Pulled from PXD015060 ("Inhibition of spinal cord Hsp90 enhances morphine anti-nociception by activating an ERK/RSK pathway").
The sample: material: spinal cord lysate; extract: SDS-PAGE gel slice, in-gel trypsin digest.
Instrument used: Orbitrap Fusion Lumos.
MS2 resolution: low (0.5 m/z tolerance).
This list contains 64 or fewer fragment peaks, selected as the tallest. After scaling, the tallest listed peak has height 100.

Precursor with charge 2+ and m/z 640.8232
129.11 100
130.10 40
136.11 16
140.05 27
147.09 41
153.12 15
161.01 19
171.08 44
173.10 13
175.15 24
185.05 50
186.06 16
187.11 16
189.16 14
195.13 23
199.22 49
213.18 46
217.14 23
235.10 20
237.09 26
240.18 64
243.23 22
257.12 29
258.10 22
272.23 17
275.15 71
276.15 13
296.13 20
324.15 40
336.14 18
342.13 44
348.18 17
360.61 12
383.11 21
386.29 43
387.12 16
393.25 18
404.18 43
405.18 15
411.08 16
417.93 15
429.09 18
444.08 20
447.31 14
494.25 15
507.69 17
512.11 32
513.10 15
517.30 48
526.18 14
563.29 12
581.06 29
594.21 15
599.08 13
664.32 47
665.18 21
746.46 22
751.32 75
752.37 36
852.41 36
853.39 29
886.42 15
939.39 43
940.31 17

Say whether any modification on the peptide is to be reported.
Yes, this peptide carries ammonia loss on the N-terminus.

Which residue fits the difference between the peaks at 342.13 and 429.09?
That is a gap of 86.96, so it matches serine (S) (residue mass 87.03).

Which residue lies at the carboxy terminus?
Lysine [K].

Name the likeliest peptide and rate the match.
[-17.0265]-QTESTSFLEKK
Probability: 99%

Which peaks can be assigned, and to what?
- 129.11: y1-H2O
- 147.09: y1
- 185.05: a2
- 257.12: y2-H2O
- 275.15: y2
- 342.13: b3
- 404.18: y3
- 405.18: y3 13C
- 411.08: b4-H2O
- 429.09: b4
- 512.11: b5-H2O
- 517.30: y4
- 599.08: b6-H2O
- 664.32: y5
- 665.18: y5 13C
- 751.32: y6
- 752.37: y6 13C
- 852.41: y7
- 939.39: y8
- 940.31: y8 13C

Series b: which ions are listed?
b3 and b4.

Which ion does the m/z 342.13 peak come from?
m/z 342.13 corresponds to b3, i.e. the first 3 residues (QTE), charge 1+.